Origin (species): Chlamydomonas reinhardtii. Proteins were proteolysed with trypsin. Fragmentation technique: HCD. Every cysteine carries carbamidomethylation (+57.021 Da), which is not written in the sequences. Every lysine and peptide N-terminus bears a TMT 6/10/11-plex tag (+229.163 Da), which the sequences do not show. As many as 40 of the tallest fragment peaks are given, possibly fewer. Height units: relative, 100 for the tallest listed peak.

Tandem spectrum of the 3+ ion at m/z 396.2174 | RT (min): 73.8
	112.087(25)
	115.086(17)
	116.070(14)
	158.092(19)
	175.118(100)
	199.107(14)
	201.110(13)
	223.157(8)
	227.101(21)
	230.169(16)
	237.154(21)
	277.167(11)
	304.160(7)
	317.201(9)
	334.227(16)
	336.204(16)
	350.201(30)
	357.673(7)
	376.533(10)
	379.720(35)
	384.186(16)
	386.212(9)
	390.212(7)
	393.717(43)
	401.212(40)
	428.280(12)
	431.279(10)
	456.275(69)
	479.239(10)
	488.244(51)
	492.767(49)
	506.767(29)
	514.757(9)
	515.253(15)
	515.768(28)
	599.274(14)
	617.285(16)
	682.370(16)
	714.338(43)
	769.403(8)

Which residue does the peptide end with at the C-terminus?
Arginine (R)

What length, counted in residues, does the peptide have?
Peptide length = 8 residues.

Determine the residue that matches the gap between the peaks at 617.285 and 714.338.
The difference is 97.053, which corresponds to proline (P), residue mass 97.053.

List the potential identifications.
SRPESPER [0.99]

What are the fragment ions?
112.09 = immonium R-NH3, 158.09 = y1-NH3, 175.12 = y1, 199.11 = int(PE-CO), 201.11 = y3(2+), 227.10 = int(PE), 230.17 = cleaved tag, 237.15 = b2(2+), 277.17 = b3-NH3(2+), 304.16 = y2, 317.20 = b1, 350.20 = b4(2+), 357.67 = y6(2+), 384.19 = y3-NH3, 390.21 = precursor-H2O(3+), 393.72 = b5(2+), 401.21 = y3, 456.28 = b2-NH3, 488.24 = y4, 506.77 = b7(2+), 599.27 = y5-H2O, 617.29 = y5, 682.37 = b4-NH3, 714.34 = y6, 769.40 = b5-NH3

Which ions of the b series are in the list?
b1, b2, b4, b5 and b7.